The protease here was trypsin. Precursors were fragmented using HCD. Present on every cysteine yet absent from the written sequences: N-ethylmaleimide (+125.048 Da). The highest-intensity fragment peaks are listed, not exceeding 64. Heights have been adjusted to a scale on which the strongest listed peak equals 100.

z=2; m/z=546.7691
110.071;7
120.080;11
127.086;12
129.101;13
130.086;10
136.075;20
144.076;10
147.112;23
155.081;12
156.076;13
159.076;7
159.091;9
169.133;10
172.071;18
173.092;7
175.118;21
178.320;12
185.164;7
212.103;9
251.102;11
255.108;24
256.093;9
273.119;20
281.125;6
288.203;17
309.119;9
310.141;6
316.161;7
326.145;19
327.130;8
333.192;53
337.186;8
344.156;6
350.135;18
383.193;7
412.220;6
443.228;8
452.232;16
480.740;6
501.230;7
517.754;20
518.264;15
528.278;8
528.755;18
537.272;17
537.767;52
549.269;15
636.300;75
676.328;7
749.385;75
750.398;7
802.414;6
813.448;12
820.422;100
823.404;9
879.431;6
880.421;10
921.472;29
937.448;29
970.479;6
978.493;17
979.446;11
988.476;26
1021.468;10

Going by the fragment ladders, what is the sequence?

The precursor sits at m/z 546.7691 with charge 2+, so the neutral mass is 1091.524 Da.

From the C-terminus, the y series, with water plus one proton (19.018) as its origin:
y1 147.112: +128.094 = K
y2 333.192: +186.080 = W
y4 549.269: +216.077 = a gap that could be D + T, or E + S
y5 636.300: +87.031 = S
y6 749.385: +113.085 = L/I
y7 820.422: +71.037 = A
y8 921.472: +101.050 = T
y9 978.493: +57.021 = G
Last y ion to MH+: 114.04 = N

b series, N-terminal residue first, counted from a proton (1.007):
b2 172.071: +171.064 = a gap that could be G + N
b3 273.119: +101.048 = T
b4 344.156: +71.037 = A

Result: NGTALS(216.077 Da)WK, incomplete where a mass is shown. Each L may be isoleucine.

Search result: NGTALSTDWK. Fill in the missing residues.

Gap 216.077 -> TD (216.075)
Its calculated mass is 1091.525 Da, and the precursor gives 1091.524.

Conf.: 99%
Peak labels: [(820.422, "y7"), (749.385, "y6"), (636.300, "y5"), (333.192, "y2"), (537.767, "parent-18^2"), (921.472, "y8"), (255.108, "b3-18"), (147.112, "y1"), (273.119, "b3"), (326.145, "b4-18"), (172.071, "b2"), (978.493, "y9"), (452.232, "y8-18^2"), (549.269, "y4"), (129.101, "y1-18"), (155.081, "internal TA-18"), (144.076, "a2"), (130.086, "y1-17"), (256.093, "b3-17"), (159.091, "imm(W)"), (327.130, "b4-17"), (316.161, "y2-17"), (159.076, "internal GT"), (173.092, "internal TA"), (802.414, "y7-18"), (480.740, "y9-18^2"), (344.156, "b4"), (310.141, "y5-17^2")]